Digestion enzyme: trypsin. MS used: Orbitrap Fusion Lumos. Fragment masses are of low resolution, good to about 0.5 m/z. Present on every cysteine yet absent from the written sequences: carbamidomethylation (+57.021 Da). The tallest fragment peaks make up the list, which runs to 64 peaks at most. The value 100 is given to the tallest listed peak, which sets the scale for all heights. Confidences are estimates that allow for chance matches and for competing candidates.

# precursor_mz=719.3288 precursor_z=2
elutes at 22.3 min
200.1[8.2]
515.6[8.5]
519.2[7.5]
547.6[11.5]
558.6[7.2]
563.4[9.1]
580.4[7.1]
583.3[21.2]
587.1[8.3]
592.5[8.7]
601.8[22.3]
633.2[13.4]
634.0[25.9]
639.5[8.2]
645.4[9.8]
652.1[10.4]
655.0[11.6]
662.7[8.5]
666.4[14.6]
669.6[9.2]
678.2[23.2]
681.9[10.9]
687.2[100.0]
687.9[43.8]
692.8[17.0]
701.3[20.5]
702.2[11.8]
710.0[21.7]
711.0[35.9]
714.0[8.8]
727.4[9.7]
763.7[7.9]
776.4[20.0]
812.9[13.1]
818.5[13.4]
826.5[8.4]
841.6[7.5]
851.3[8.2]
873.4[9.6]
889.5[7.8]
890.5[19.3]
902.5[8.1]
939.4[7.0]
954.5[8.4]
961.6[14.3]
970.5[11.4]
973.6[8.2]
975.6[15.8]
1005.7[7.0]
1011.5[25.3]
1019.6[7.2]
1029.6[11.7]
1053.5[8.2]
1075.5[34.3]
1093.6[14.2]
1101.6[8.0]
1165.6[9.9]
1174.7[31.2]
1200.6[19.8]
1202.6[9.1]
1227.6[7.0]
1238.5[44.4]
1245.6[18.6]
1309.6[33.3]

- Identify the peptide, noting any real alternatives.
  KAYGGAYCVM[+15.9949]SSK [secure]

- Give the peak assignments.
  200.1: b2 | 727.4: y6 | 873.4: y7-NH3 | 890.5: y7 | 961.6: y8 | 970.5: b9 | 1075.5: y10 | 1238.5: y11 | 1309.6: y12

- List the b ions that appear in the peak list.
  b2 and b9.

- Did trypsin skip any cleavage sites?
  The count is 1, after K1.

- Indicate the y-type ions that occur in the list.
  y6, y7, y8, y10, y11 and y12.

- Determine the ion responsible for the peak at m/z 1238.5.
  What appears at m/z 1238.5 is y11, namely the last 11 residues (YGGAYCVMSSK), charge 1+.